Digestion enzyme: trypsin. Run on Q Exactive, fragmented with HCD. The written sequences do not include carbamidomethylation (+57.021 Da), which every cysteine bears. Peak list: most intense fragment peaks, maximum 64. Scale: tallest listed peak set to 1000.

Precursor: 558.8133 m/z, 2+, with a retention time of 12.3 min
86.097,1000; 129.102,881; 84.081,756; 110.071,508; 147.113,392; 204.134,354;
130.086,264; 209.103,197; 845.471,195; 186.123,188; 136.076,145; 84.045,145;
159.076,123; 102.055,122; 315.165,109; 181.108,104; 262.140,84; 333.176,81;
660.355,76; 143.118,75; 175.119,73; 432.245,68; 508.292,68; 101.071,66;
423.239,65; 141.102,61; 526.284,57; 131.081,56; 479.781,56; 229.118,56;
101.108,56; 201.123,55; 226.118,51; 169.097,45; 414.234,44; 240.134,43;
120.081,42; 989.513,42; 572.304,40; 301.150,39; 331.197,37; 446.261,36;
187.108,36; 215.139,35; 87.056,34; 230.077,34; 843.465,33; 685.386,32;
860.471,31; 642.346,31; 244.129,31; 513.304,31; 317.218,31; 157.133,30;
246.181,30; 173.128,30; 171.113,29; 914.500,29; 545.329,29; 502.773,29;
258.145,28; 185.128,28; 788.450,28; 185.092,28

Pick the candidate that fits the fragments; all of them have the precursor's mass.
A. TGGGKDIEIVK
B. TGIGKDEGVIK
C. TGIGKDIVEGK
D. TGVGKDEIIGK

Option: C; peptide: TGIGKDIVEGK. Matched b and y ions by option: 6 for A, 10 for B, 14 for C and 8 for D.

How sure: probable
Peak annotations: imm(L/I) at 86.097 | y1-H2O at 129.102 | imm(K-NH3) at 84.081 | y1 at 147.113 | y2 at 204.134 | y1-NH3 at 130.086 | y8 at 845.471 | y2-H2O at 186.123 | imm(E-H2O) at 84.045 | b2 at 159.076 | imm(E) at 102.055 | y3-H2O at 315.165 | y3 at 333.176 | y6 at 660.355 | internal GI-CO at 143.118 | y4 at 432.245 | y10++ at 508.292 | y8++ at 423.239 | a2 at 131.081 | y9++ at 479.781 | internal DI at 229.118 | imm(K) at 101.108 | internal DI-CO at 201.123 | y4-H2O at 414.234 | b6 at 572.304 | internal GKD at 301.150 | y2-NH3 at 187.108 | b7 at 685.386 | y6-H2O at 642.346 | internal KD at 244.129 | internal GI at 171.113 | y5 at 545.329 | y7 at 788.450